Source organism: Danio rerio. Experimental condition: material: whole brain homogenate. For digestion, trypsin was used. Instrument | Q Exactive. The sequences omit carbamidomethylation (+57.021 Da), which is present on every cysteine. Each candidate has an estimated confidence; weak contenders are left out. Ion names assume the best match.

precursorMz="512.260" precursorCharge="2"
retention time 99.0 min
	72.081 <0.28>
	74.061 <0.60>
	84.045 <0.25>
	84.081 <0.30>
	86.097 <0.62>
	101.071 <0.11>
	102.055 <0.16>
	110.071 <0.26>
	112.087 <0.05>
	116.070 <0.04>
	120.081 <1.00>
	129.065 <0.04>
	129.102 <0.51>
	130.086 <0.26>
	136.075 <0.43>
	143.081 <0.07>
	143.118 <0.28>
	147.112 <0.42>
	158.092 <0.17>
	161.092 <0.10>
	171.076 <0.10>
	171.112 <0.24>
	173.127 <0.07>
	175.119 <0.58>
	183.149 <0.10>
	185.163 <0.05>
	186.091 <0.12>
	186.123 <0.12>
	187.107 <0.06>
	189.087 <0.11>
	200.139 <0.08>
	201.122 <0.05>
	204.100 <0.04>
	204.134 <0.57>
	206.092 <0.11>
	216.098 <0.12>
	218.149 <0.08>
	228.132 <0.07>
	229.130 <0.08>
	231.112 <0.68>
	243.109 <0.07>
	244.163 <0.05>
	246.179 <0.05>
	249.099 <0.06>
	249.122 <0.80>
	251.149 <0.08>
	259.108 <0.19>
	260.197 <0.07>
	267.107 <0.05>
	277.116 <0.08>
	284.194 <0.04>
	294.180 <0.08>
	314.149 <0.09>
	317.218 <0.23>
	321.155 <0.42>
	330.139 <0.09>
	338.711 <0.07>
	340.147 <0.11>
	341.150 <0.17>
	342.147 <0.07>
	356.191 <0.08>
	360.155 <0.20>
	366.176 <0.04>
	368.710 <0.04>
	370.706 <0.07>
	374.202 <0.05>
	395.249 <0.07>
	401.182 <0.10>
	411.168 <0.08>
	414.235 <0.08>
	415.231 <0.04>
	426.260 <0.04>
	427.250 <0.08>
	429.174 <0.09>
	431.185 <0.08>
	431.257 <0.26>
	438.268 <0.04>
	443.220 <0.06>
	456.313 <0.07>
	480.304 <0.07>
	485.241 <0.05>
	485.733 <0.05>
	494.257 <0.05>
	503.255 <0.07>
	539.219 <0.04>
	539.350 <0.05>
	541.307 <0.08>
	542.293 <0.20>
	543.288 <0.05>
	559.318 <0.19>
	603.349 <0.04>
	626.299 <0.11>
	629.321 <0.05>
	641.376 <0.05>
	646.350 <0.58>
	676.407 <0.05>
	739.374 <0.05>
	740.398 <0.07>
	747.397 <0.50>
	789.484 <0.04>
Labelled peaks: 147.112: y1 | 204.134: y2 | 317.218: y3 | 431.257: y4 | 559.318: y5 | 646.350: y6 | 747.397: y7 | 374.202: y7++ | 277.116: b2 | 129.102: y1-H2O | 130.086: y1-NH3 | 186.123: y2-H2O | 187.107: y2-NH3 | 414.235: y4-NH3 | 542.293: y5-NH3 | 629.321: y6-NH3 | 259.108: b2-H2O | 360.155: b3-H2O | 102.055: a1 | 249.122: a2 | 503.255: parent-H2O++ | 143.118: internal-LG-CO | 161.092: internal-TS-CO | 171.076: internal-TS-H2O | 171.112: internal-LG | 189.087: internal-TS | 200.139: internal-NL-CO | 216.098: internal-SQ | 228.132: internal-NL | 243.109: internal-QN | 330.139: internal-SQN | 356.191: internal-QNL | 431.185: internal-TSQN | 443.220: internal-SQNL | 74.061: imm. T | 84.045: imm. E-H2O | 84.081: imm. K-NH3 | 86.097: imm. L/I | 101.071: imm. Q | 120.081: imm. F
Best match: EFTSQNLGK
Confidence in the match: confident
Also possible: none
Modified residues: none | Formula: C44H70N12O16 | Calculated monoisotopic mass: 1022.5033 Da | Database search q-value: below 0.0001 | Precursor neutral mass: 1022.505 Da | Order taken from the database: E1-F2